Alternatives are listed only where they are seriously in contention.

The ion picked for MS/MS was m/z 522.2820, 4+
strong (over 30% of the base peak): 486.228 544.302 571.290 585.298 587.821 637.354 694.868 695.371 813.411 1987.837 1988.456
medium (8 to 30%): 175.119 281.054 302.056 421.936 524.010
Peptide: DRVDVIDVSC[Carbamidomethyl]IIGEAIRR
Confidence: fairly confident
Also possible: none in contention
PTMs: carbamidomethylation on C10 | Chemical formula: C87H152N28O29S | Intensity explained: 74% | Protein match: Ribose-phosphate pyrophosphokinase 5 (PRS5, Q12265) | Residues: 464-481 | Observed mass: 2085.099 Da | Order not shown by the fragments: D1-D4, C10-R17
Fragment annotation:
175.12,y(1)
486.23,b(4)
544.30,y(9)^2
585.30,b(5)
587.82,y(10)^2
637.35,y(11)^2
694.87,y(12)^2
695.37,y(12)^2 M+1
813.41,b(7)

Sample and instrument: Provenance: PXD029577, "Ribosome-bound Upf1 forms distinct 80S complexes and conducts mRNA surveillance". The sample was prepared from Saccharomyces cerevisiae. Experimental condition: method: Orbitrap Fusion Lumos, C-terminal FLAG tag dataset. Proteolysis was carried out with trypsin.